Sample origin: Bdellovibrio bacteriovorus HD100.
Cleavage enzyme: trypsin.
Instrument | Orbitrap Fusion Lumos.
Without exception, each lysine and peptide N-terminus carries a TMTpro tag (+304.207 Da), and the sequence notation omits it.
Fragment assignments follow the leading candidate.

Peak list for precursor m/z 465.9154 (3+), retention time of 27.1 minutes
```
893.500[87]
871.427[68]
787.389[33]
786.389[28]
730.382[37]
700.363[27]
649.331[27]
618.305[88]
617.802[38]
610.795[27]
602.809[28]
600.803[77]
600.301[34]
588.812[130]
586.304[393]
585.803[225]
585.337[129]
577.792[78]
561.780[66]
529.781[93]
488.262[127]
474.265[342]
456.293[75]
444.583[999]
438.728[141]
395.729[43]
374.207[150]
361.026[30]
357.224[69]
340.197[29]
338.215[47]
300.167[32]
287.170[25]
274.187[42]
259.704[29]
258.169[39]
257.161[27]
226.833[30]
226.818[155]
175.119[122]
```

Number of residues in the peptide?
Residue count: 9.

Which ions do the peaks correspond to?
[(175.119, "y1"), (257.161, "y2-NH3"), (274.187, "y2"), (357.224, "y3-CH4SO"), (374.207, "b4++"), (438.728, "b5++"), (444.583, "parent-CH4SO+++"), (456.293, "y4-CH4SO"), (488.262, "b6++"), (561.780, "b7++"), (585.337, "y5-CH4SO"), (649.331, "y5"), (700.363, "y6-CH4SO"), (730.382, "b4-NH3"), (871.427, "y8-CH4SO")]

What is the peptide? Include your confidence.
- RGNDEVM[Oxidation]VR | secure

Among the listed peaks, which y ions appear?
y1, y2 and y5.

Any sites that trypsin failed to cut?
The peptide has 1, after R1.

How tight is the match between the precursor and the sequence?
Against the calculated m/z of 465.9160, the error is -1.2 ppm.